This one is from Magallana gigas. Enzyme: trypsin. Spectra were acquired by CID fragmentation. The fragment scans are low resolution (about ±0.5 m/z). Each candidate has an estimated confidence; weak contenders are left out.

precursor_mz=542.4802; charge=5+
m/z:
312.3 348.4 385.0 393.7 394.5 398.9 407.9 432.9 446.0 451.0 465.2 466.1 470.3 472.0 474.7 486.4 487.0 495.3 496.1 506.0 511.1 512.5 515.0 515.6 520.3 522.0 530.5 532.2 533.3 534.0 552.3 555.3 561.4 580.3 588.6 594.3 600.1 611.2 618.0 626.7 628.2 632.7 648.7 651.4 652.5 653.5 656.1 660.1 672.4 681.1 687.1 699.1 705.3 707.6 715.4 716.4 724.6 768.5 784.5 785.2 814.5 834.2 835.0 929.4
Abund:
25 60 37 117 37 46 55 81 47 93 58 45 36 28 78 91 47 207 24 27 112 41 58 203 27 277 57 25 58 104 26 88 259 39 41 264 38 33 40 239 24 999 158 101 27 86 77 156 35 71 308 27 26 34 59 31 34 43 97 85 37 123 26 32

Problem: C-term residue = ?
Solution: Lysine, symbol K.

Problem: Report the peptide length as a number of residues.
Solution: Residues: 25.

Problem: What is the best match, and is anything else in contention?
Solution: VTHLSLYDVM[+15.9949]HTPGVAADLSHISTK (98%)

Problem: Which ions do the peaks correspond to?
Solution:
mz,ion
451.0,b4
486.4,y9^2+
632.7,y18^3+
648.7,y13^2+
651.4,b6
652.5,b6 isotope
687.1,y19^3+
784.5,b14^2+
785.2,y7
834.2,b15^2+
929.4,b8

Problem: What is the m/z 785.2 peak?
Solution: Ion: y7. m/z: 785.2. Corresponds to the last 7 residues (LSHISTK), charge 1+.

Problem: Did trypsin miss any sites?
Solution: Missed cleavages: none.